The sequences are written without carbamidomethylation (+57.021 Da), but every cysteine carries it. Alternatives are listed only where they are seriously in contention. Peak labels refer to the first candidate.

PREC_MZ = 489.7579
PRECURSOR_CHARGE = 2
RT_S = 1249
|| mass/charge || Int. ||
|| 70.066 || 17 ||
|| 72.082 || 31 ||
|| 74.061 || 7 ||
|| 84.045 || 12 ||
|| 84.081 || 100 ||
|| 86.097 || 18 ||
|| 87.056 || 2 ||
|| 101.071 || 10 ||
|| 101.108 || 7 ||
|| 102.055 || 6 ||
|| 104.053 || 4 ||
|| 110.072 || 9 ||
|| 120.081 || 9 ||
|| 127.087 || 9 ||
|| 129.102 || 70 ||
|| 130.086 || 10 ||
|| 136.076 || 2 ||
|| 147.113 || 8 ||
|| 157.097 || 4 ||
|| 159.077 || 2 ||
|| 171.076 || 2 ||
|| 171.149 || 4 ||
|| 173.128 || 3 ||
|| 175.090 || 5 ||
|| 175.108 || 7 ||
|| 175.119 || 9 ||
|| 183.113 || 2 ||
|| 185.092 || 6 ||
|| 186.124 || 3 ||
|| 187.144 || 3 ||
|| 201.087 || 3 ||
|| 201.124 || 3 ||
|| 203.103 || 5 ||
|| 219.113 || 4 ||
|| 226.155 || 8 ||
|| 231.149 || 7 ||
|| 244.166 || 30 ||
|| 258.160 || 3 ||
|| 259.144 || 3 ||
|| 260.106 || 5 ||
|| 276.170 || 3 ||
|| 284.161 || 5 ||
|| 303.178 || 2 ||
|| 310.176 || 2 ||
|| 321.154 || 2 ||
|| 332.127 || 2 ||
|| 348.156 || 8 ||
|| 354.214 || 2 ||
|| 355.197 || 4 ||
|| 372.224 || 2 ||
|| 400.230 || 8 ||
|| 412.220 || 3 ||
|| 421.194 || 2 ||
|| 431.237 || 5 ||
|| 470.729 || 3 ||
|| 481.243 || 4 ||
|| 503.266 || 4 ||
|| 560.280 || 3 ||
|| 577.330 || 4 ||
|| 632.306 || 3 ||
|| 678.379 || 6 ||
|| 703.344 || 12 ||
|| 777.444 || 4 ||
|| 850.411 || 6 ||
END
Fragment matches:
84.081  immonium K-NH3
129.102  y1-H2O
244.166  y2
70.066  immonium P
84.045  immonium E-H2O
703.344  y6
101.071  immonium Q
130.086  y1-NH3
120.081  immonium F
147.113  y1
226.155  y2-H2O
348.156  int(FAE)
101.108  a1
850.411  y7
102.055  immonium E
104.053  immonium M
481.243  p-NH3^2+
503.266  y4
355.197  y3-NH3
258.160  b2-H2O
632.306  y5
259.144  b2-NH3
276.170  b2
354.214  y3-H2O
332.127  int(AEM)
372.224  y3
Proposed sequence: KFAEMQPK (0.99)
Modified residues: none | Chemical formula: C44H71N11O12S | From protein: Eukaryotic translation elongation factor 1 gamma (EEF1G, A0A671VRW6) | Position in protein: 232-239 | Observed mass: 977.501 Da

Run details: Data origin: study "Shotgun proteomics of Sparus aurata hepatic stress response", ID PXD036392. The sample analysed here came from Sparus aurata. The sample: material: liver; trial: net handling; time: 45 days. Proteins were digested with trypsin. MS instrument: Q Exactive.